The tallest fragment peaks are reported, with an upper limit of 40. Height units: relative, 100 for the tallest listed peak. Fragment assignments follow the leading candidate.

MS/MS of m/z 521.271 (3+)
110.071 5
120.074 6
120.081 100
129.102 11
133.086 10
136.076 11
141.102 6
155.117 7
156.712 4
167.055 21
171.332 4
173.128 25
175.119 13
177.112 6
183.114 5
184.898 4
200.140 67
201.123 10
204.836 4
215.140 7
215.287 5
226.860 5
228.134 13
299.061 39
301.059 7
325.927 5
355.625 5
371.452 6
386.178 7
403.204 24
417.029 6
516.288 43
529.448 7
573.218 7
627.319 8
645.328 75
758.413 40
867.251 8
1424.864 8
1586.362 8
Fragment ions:
175.119: y1
403.204: y3
516.288: y4
645.328: y5
758.413: y6
228.134: b2
386.178: y3-NH3
627.319: y5-H2O
200.140: a2
173.128: int. IS-CO
183.114: int. IS-H2O
201.123: int. IS
120.081: Imm-F
Best hit: NISIDNFLEINNR, 50%; else NISLDNFLEINNR, 50%
Leucine and isoleucine cannot be told apart here.

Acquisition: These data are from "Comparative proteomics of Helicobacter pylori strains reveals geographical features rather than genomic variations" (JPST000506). Sample details: organism: Helicobacter pylori. Digestion enzyme: trypsin.